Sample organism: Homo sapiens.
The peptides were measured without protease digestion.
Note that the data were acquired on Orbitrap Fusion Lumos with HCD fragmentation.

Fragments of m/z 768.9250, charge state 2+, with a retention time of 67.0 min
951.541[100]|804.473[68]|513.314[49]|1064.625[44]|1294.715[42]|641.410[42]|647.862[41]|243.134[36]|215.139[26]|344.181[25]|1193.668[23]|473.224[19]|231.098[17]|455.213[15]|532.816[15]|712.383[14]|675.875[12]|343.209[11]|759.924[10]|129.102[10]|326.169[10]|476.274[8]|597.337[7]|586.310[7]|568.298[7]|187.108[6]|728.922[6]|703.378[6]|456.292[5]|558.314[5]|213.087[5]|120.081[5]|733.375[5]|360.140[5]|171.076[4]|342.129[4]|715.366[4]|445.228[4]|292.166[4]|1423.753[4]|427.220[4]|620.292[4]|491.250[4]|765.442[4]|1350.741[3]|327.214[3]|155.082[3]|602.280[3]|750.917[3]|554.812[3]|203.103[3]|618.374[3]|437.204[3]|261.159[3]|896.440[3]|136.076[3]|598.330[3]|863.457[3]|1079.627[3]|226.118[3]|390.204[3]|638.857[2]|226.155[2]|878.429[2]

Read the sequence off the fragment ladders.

With m/z 768.9250 and charge 2+, the precursor has a neutral mass of 1535.835 Da.

With water plus a proton (19.018) as the starting point, the y ladder from the C-terminus reads:
y2 187.108: +168.090 = maybe A + P; order not shown
y3 343.209: +156.101 = R
y4 456.292: +113.083 = L/I
y5 513.314: +57.022 = G
y6 641.410: +128.096 = K
y7 804.473: +163.063 = Y
y8 951.541: +147.068 = F
y9 1064.625: +113.084 = L/I
y10 1193.668: +129.043 = E
y11 1294.715: +101.047 = T
y12 1423.753: +129.038 = E
Spacing between the final y ion and MH+: 113.09 = L/I

Reading the b ions from the N-terminus, with a proton (1.007) as the start:
b2 243.134: +242.127 = maybe E + L/I, or K + N; order not shown
b3 344.181: +101.047 = T
b4 473.224: +129.043 = E
b5 586.310: +113.086 = L/I
b6 733.375: +147.065 = F
b7 896.440: +163.065 = Y
b 1350.741: +454.301 = an unassigned stretch
What remains between the final b ion and the whole peptide (MH+, less water)? 168.09 = maybe A + P; order not shown

That gives LETELFYKGLR[168.090]; these steps do not settle the rest. Leu and Ile weigh the same, so both are written L.

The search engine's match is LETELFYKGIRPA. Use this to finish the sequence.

168.090 Da is PA, whose residues add up to 168.090.
Peptide mass: 1535.835 Da (calculated).

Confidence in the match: confident, 99%
Fragment annotation: 187.108 y2; 343.209 y3; 456.292 y4; 513.314 y5; 641.410 y6; 804.473 y7; 951.541 y8; 476.274 y8++; 1064.625 y9; 532.816 y9++; 1193.668 y10; 597.337 y10++; 1294.715 y11; 647.862 y11++; 1423.753 y12; 712.383 y12++; 243.134 b2; 344.181 b3; 473.224 b4; 586.310 b5; 733.375 b6; 896.440 b7; 1350.741 b11; 675.875 b11++; 638.857 y11-H2O++; 703.378 y12-H2O++; 326.169 b3-H2O; 455.213 b4-H2O; 568.298 b5-H2O; 715.366 b6-H2O; 878.429 b7-H2O; 215.139 a2; 445.228 a4; 558.314 a5; 759.924 precursor-H2O++; 203.103 internal ET-CO; 213.087 internal ET-H2O; 231.098 internal ET; 261.159 internal LF; 292.166 internal YK; 327.214 internal GIR; 342.129 internal ETE-H2O; 360.140 internal ETE; 390.204 internal ELF; 491.250 internal TELF; 120.081 imm(F); 136.076 imm(Y)